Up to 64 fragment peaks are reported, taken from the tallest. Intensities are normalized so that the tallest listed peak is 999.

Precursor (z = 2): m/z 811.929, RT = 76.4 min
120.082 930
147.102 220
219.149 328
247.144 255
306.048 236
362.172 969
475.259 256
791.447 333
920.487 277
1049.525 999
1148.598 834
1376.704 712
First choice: FVDLVEEGFDLAIR [0.90]
Formula: C75H115N17O23
Monoisotopic mass: 1621.8352 Da
Cleavages seen: 6 of 13
Precursor neutral mass: 1621.843 Da
Fragment annotation:
1049.525	y9
362.172	b3
120.082	F immonium
1148.598	y10
1376.704	y12
791.447	y7
219.149	a2
920.487	y8
475.259	b4
247.144	b2

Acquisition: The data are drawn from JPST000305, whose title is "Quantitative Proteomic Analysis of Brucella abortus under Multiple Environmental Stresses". This one is from Brucella abortus. Experimental condition: strain: 104-M; material: cells. The digestion used trypsin. Acquisition instrument: Q Exactive.